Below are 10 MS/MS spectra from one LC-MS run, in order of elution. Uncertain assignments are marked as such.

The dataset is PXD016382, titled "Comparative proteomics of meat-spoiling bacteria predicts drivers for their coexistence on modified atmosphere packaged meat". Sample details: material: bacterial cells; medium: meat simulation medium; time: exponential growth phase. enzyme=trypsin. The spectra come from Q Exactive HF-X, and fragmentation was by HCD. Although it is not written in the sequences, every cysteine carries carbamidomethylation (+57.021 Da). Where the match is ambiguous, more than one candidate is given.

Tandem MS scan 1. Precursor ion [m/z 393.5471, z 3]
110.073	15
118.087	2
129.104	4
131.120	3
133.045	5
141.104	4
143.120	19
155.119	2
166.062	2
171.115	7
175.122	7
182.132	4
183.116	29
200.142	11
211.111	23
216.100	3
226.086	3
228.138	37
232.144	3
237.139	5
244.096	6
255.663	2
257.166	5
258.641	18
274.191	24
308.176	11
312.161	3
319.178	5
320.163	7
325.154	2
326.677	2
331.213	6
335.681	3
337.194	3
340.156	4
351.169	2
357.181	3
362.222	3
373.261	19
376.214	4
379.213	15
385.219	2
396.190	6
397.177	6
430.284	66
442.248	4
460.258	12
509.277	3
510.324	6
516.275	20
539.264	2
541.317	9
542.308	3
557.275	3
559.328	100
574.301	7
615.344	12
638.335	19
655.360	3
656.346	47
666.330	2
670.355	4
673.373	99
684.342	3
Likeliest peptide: EVVEVVFDSR - possible, 40%
Fragment ions:
y1 175.122
b2-H2O 211.111
y5(2+) 312.161
y9-H2O(2+) 516.275
b6 655.360

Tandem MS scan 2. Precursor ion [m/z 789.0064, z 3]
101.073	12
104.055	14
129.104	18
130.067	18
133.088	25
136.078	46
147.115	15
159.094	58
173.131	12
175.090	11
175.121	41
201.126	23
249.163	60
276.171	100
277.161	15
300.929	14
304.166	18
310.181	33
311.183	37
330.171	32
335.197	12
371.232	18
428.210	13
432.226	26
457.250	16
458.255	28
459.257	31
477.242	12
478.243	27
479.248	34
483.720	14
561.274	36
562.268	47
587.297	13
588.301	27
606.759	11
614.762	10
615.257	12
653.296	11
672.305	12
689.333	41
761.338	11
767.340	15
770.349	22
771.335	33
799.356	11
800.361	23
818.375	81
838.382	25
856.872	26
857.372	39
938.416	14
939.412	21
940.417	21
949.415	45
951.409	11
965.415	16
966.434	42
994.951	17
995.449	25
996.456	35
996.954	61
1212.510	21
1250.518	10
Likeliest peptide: IGETHDGGAQM(+15.99)DWM(+15.99)DQEQER - probable, 85%
Theoretical neutral mass: 2363.9383 Da; Mass error: +25.0 ppm; Species: Carnobacterium maltaromaticum
Fragment ions:
immonium Q 101.073
immonium M 104.055
immonium W 159.094
y1 175.121
y2 304.166
y3 432.226
b10(2+) 483.720
y4 561.274
b12(2+) 614.762
b6 653.296
y5-NH3 672.305
y5 689.333
b8 767.340
b9 838.382
b10-NH3 949.415
y7 951.409
b10 966.434

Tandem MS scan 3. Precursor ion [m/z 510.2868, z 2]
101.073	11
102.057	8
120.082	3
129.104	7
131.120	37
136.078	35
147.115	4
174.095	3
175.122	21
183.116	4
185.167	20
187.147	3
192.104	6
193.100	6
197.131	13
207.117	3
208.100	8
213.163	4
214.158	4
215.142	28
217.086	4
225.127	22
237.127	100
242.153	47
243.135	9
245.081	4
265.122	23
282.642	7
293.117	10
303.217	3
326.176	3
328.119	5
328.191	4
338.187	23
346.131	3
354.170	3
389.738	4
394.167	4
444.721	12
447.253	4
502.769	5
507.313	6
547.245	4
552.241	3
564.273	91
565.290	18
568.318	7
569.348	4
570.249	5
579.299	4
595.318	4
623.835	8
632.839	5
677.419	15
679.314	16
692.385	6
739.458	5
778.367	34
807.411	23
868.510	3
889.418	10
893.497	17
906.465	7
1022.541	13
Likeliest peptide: LVDIQFER - probable, 90%
Theoretical neutral mass: 1018.5447 Da; Mass error: +14.0 ppm; Species: Brochothrix thermosphacta
Fragment ions:
immonium Q 101.073
immonium E 102.057
immonium F 120.082
y1 175.122
a2 185.167
b2 213.163
b3 328.191
y4 579.299
y5 692.385
y6 807.411
Likely also present: TYELEDTIGGFKR, 3+, precursor 510.27. Ions: b2 265.122, y2 303.217, b3 394.167, y4 507.313, y6 677.419, y8 893.497, y9 1022.541

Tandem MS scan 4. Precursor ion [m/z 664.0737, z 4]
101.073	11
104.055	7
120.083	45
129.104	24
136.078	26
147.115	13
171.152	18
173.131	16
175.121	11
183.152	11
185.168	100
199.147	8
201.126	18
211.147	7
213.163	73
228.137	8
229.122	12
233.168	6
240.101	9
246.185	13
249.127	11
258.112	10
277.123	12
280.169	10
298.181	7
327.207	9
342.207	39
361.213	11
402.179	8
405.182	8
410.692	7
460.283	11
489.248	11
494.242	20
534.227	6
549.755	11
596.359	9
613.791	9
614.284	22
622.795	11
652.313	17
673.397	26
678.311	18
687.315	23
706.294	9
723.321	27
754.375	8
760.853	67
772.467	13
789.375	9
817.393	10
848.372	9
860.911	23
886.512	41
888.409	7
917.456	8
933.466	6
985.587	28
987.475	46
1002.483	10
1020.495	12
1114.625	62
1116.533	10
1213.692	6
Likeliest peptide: MKYDNAPLSIFEQEPTHYANER - confident, 99%
Theoretical neutral mass: 2652.2279 Da; Mass error: +14.2 ppm
Fragment ions:
immonium Q 101.073
immonium M 104.055
immonium F 120.083
immonium Y 136.078
internal-LS-CO 173.131
y1 175.121
internal-PL-CO 183.152
internal-LS 201.126
internal-PL 211.147
internal-EQ-H2O 240.101
internal-FE-CO 249.127
internal-EQ 258.112
internal-FE 277.123
internal-PLS-H2O 280.169
internal-PLS 298.181
b7-NH3(2+) 402.179
internal-FEQ 405.182
b7(2+) 410.692
y4 489.248
y8(2+) 494.242
internal-FEQE 534.227
y9-H2O(2+) 549.755
y10-H2O(2+) 613.791
y10-NH3(2+) 614.284
y10(2+) 622.795
y5 652.313
y11-H2O(2+) 678.311
y11(2+) 687.315
b6-NH3 706.294
b6 723.321
y12(2+) 760.853
y6 789.375
y13(2+) 817.393
y14(2+) 860.911
y15(2+) 917.456
b8 933.466
y8 987.475
b9-H2O 1002.483
b9 1020.495
Likely also present: IVEVNVNVVDVK, 2+, precursor 663.90. Ions: y1 147.115, b2 213.163, y2 246.185, b3 342.207, y3 361.213, y4 460.283, y6 673.397, y7 772.467, y8 886.512, y9 985.587, y10 1114.625, y11 1213.692

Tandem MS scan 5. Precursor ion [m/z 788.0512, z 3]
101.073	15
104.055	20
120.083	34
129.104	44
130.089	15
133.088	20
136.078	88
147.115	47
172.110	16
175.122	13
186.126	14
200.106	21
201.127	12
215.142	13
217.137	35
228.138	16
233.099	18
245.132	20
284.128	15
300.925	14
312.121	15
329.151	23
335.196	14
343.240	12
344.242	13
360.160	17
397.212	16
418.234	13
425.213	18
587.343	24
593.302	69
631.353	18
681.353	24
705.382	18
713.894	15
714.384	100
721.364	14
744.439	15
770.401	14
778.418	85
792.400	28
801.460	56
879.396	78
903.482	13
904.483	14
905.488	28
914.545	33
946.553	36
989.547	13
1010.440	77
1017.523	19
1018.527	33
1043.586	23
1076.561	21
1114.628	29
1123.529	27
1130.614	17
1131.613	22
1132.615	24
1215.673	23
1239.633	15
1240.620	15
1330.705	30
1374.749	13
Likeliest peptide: NKDYSIAINGYIMGNDPDAYK - probable, 90%
Theoretical neutral mass: 2361.0947 Da; Mass error: +15.7 ppm
Fragment ions:
immonium M 104.055
y1-H2O 129.104
y1-NH3 130.089
immonium Y 136.078
y1 147.115
internal-PDA 284.128
y5 593.302
b6 721.364
b7 792.400
y8 879.396
b8 905.488
y9 1010.440
b10 1076.561
y10 1123.529

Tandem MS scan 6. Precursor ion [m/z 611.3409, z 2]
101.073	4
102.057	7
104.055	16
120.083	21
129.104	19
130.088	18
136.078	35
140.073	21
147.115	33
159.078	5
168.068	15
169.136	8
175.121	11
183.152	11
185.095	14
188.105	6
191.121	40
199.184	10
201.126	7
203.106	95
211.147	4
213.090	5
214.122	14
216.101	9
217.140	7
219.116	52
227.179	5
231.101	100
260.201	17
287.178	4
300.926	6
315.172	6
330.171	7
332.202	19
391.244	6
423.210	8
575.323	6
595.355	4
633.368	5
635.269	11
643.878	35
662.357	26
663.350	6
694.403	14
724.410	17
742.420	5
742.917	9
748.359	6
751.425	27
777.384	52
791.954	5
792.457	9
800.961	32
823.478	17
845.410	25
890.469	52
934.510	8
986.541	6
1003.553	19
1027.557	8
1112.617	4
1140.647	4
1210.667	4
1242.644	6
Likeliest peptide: AFILDSSALER - probable, 90%
Theoretical neutral mass: 1220.6401 Da; Mass error: +22.2 ppm
Fragment ions:
immonium E 102.057
immonium F 120.083
y1 175.121
a2 191.121
b2 219.116
b3 332.202
y5 575.323
y6 662.357
y7 777.384
y8 890.469
y9 1003.553
Likely also present: RPDLLEVYPLTDEDR, 3+, precursor 610.99. Ions: y5 635.269, b6 724.410, y6 748.359, b7 823.478, y7 845.410, b8 986.541

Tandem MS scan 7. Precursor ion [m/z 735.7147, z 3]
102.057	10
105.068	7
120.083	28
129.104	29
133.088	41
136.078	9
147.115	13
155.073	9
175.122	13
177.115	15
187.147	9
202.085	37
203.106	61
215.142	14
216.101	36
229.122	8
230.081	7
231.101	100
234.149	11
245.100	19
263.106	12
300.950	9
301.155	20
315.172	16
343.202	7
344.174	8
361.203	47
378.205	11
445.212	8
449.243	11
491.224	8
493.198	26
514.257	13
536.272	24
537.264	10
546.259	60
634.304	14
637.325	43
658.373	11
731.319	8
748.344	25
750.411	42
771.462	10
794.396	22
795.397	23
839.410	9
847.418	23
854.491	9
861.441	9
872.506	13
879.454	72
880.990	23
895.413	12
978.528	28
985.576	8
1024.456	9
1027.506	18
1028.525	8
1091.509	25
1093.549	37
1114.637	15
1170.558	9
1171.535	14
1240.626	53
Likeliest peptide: LKEGMVITIEPM(+15.99)VNTGDWR - probable, 90%
Theoretical neutral mass: 2204.0970 Da; Mass error: +11.5 ppm; Species: Brochothrix thermosphacta
Fragment ions:
immonium E 102.057
y1 175.122
b3-H2O(2+) 177.115
internal-KEG 315.172
y2-NH3 344.174
y2 361.203
y9-CH4SO(2+) 514.257
y9(2+) 546.259
y5 634.304
b6 658.373
y6-NH3 731.319
y6 748.344
b7 771.462
y7 847.418
b8-H2O 854.491
b8 872.506
y9-CH4SO 1027.506
y9 1091.509
b10 1114.637
Likely also present: TEFDVELTSAGSSK, 2+, precursor 735.86. Ions: y1 147.115, b2 231.101, y2 234.149, y4 378.205, y5 449.243, b4 493.198, y6 536.272, y7 637.325, y8 750.411, y9 879.454, y10 978.528, y11 1093.549, y12 1240.626

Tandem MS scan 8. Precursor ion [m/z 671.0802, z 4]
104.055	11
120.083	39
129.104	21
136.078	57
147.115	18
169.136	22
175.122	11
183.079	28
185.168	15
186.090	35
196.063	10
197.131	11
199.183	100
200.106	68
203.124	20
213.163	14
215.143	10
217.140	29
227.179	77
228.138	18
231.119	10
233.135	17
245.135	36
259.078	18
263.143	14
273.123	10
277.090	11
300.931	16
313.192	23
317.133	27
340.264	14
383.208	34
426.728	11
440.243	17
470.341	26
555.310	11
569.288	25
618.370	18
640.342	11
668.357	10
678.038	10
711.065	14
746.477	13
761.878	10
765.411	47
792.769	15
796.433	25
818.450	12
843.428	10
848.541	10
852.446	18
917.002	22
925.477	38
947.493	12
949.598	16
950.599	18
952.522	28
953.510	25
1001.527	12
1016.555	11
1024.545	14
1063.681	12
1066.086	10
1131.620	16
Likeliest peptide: AQLLYDFLDHSDFYTSPVEAGHR - probable, 90%
Theoretical neutral mass: 2680.2558 Da; Mass error: +13.4 ppm; Species: Brochothrix thermosphacta
Fragment ions:
immonium F 120.083
immonium Y 136.078
y1 175.122
b2-NH3 183.079
b2 200.106
b3 313.192
y7(2+) 383.208
y8(2+) 426.728
y4 440.243
y5 569.288
y6 668.357
y7 765.411
y8 852.446
b8-NH3 947.493

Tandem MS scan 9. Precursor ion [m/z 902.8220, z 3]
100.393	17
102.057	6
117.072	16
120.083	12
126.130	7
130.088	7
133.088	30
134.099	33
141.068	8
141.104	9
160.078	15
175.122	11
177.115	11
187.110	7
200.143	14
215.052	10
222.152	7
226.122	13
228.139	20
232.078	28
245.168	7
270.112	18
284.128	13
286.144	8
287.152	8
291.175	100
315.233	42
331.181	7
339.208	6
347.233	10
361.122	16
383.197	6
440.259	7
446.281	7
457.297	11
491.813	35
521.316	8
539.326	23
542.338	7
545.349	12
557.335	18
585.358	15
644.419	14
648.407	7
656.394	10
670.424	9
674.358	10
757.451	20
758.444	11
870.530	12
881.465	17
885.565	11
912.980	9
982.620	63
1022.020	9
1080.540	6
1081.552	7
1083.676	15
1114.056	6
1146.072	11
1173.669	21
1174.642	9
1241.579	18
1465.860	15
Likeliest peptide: ACEPGESIHFLPGEVTPQLVVSAIR - probable, 90%
Theoretical neutral mass: 2705.3847 Da; Mass error: +22.0 ppm; Species: Brochothrix thermosphacta
Fragment ions:
immonium E 102.057
immonium F 120.083
y1 175.122
b2 232.078
internal-EPG 284.128
internal-PQL 339.208
b3 361.122
internal-PGEV 383.197
internal-TPQL 440.259
y4 446.281
y9(2+) 491.813
y10(2+) 542.338
y5 545.349
y6 644.419
y12(2+) 656.394
y8 885.565
y9 982.620
b20(2+) 1081.552
y10 1083.676
y22(2+) 1173.669
b11 1241.579
y14 1465.860
Likely also present: ADVQTM(+15.99)AM(+15.99)GMAASMGSFLLTAGAPGKR, 3+, precursor 901.44. Ions: b3 286.144, y4 457.297, y6 585.358, y9 870.530

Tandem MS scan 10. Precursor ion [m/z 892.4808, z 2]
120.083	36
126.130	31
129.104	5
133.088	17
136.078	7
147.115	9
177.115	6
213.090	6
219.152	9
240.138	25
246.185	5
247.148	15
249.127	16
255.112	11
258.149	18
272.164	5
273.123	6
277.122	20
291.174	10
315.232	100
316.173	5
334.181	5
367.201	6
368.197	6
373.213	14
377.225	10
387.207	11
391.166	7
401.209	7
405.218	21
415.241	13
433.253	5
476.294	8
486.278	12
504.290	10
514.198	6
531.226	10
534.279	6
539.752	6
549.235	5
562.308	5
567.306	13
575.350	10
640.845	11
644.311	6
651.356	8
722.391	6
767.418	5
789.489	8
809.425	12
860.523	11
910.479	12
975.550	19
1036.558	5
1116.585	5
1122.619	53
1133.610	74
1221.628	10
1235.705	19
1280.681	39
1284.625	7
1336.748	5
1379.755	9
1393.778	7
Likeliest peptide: FENGTIFDATITEVVK - probable, 90%
Theoretical neutral mass: 1782.9040 Da; Mass error: +24.1 ppm; Species: Brochothrix thermosphacta
Fragment ions:
immonium F 120.083
y1-H2O 129.104
y1 147.115
y2 246.185
a2 249.127
internal-NGT-H2O 255.112
internal-GTI 272.164
internal-NGT 273.123
b2 277.122
b3 391.166
internal-DATI 401.209
b5-H2O 531.226
b5 549.235
y5 575.350
b6-H2O 644.311
y7 789.489
y8 860.523
y9 975.550
y10 1122.619
y11 1235.705
y12 1336.748
y13 1393.778